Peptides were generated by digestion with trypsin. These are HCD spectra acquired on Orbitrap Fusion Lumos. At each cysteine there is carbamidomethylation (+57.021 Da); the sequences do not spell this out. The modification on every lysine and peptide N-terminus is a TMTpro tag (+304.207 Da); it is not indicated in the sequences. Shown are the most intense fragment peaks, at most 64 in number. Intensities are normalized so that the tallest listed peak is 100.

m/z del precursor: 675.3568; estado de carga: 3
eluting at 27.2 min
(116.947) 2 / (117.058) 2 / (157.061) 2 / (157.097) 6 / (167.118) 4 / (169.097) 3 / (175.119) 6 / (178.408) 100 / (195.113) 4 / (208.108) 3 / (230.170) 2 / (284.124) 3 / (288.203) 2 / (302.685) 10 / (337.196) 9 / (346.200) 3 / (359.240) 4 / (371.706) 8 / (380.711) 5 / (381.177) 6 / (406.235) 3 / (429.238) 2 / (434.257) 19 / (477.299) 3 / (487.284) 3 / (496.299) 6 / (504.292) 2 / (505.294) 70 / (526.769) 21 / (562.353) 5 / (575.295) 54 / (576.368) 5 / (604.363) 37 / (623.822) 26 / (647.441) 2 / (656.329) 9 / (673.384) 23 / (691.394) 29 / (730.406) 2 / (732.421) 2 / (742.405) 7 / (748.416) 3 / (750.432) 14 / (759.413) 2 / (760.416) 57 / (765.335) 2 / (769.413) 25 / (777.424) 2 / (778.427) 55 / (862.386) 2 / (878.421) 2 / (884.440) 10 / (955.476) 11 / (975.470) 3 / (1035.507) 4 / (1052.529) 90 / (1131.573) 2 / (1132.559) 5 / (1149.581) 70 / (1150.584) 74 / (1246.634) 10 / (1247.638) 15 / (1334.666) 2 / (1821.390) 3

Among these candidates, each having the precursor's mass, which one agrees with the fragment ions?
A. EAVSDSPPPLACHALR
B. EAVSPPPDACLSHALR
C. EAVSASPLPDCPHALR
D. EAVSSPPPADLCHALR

Answer: D
b and y ion matches: 9 for A, 8 for B, 8 for C and 19 for D.

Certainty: 99%
Peaks accounted for: 167.12 internal PP-CO, 169.10 internal PA, 175.12 y1, 195.11 internal PP, 284.12 internal PAD, 288.20 y2, 359.24 y3, 381.18 internal PPAD, 434.26 b1, 477.30 a2, 487.28 b2-H2O, 496.30 y4, 505.29 b2, 526.77 y9++, 575.30 y10++, 576.37 a3, 604.36 b3, 623.82 y11++, 656.33 y5, 673.38 b4-H2O, 691.39 b4, 750.43 a5, 760.42 b5-H2O, 769.41 y6, 778.43 b5, 884.44 y7, 955.48 y8, 1035.51 y9-NH3, 1052.53 y9, 1131.57 y10-H2O, 1132.56 y10-NH3, 1149.58 y10, 1150.58 y10 iso1, 1246.63 y11, 1247.64 y11 iso1